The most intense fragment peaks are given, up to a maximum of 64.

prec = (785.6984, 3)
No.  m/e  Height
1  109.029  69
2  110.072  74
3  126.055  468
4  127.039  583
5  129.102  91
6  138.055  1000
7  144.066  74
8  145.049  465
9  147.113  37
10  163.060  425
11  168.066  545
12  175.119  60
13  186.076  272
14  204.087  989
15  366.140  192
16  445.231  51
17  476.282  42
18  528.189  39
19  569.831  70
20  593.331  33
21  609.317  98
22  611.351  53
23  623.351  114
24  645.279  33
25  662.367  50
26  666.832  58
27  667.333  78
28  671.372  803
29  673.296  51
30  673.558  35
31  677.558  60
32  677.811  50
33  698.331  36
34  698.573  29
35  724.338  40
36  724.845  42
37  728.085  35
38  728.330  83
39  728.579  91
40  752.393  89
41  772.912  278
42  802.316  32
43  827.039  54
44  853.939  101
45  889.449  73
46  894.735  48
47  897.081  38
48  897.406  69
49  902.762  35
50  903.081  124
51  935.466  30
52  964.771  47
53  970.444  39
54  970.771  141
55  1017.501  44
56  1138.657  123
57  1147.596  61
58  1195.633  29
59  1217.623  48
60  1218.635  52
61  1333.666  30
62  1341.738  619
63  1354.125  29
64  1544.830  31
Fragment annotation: {"immonium H": 110.072, "y1": 175.119, "b11^2": 609.317, "b12^2": 666.832, "b12^2 isotope": 667.333, "b13^2": 724.338, "b13^2 isotope": 724.845, "b11": 1217.623, "b11 isotope": 1218.635}
Candidate sequences:
1) KGQHPEAPLC[+57.0215]VDDKC[+57.0215]SVDGSR	0.60

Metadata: The sample under study is from Mus musculus. Sample conditions: genotype: wild type; material: forebrain; extract: integral membrane fraction (carbonate-extracted); time: adult. Proteolytic enzyme: trypsin.